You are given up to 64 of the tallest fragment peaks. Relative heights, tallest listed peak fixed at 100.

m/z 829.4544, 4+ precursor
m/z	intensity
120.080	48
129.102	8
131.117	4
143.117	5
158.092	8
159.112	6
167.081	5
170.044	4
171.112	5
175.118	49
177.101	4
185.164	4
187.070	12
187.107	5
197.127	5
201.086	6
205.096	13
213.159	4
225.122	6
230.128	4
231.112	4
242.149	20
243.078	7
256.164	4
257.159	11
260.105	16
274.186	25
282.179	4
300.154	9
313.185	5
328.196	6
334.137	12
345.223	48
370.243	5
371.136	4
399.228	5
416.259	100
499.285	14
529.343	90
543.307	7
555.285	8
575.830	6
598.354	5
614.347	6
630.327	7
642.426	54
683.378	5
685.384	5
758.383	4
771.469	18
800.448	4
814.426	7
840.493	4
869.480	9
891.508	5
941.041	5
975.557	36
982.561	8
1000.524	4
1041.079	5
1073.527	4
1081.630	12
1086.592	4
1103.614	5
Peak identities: 175.118 (y1); 274.186 (y2); 345.223 (y3); 416.259 (y4); 529.343 (y5); 642.426 (y6); 771.469 (y7); 975.557 (y9); 1103.614 (y10); 242.149 (b2); 313.185 (b3); 555.285 (b5); 683.378 (b6); 869.480 (b8); 982.561 (b9); 1081.630 (b10); 891.508 (b17++); 941.041 (b18++); 1041.079 (b20++); 158.092 (y1-NH3); 257.159 (y2-NH3); 328.196 (y3-NH3); 399.228 (y4-NH3); 1086.592 (y10-NH3); 543.307 (y10-H2O++); 225.122 (b2-NH3); 575.830 (b11-H2O++); 143.117 (internal AV-CO); 159.112 (internal SV-CO); 171.112 (internal AV); 177.101 (internal FG-CO); 185.164 (internal VL-CO); 187.070 (internal GE); 187.107 (internal SV); 201.086 (internal AE); 205.096 (internal FG); 213.159 (internal VL); 256.164 (internal LAA); 260.105 (internal MQ); 300.154 (internal VAE); 334.137 (internal FGE); 370.243 (internal KAVA); 120.080 (immonium F)
Candidate: LQANQKSVLVSVSEVKAVAEMQFGELLAAVR
Confidence: almost certain, 99%
Modified residues: none
Formula: C146H248N40O45S
Precursor error: -5.5 ppm
Matched intensity: 86%
Species: Homo sapiens
Measured neutral mass: 3313.788 Da

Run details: The sample was prepared from Homo sapiens. Proteins were proteolysed with trypsin. Fragmentation = HCD.